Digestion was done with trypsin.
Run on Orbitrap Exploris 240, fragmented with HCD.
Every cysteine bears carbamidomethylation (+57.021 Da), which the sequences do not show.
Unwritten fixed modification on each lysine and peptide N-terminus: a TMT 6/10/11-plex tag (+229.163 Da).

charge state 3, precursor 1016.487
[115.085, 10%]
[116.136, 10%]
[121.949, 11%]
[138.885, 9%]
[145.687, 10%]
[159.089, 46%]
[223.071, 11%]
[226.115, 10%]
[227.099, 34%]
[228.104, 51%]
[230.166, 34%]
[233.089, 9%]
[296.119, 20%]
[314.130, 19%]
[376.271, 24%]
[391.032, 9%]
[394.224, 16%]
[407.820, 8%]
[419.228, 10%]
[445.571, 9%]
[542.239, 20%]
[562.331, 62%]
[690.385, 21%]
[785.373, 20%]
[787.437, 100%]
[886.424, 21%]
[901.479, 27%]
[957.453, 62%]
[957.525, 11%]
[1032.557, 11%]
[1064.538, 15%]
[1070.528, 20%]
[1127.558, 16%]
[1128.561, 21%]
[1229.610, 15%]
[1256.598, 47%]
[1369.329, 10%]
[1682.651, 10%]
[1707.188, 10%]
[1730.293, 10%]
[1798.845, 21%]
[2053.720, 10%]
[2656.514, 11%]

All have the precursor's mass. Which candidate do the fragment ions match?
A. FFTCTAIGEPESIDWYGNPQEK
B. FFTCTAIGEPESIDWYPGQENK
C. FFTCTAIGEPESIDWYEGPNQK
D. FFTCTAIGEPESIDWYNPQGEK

The peptide is FFTCTAIGEPESIDWYNPQGEK (D).

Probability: 99%
Labelled peaks: y5 = 787.437, b6 = 957.453, y3 = 562.331, b9 = 1256.598, Imm-W = 159.089, tag ion = 230.166, internal-EP = 227.099, y6 = 901.479, y1 = 376.271, b5 = 886.424, b8 M+1 = 1128.561, y4 = 690.385, b4 = 785.373, b7 = 1070.528, internal-PESID = 542.239, internal-PES-H2O = 296.119, internal-PES = 314.130, y5^2 = 394.224, b8 = 1127.558, y7 = 1064.538, internal-PQ = 226.115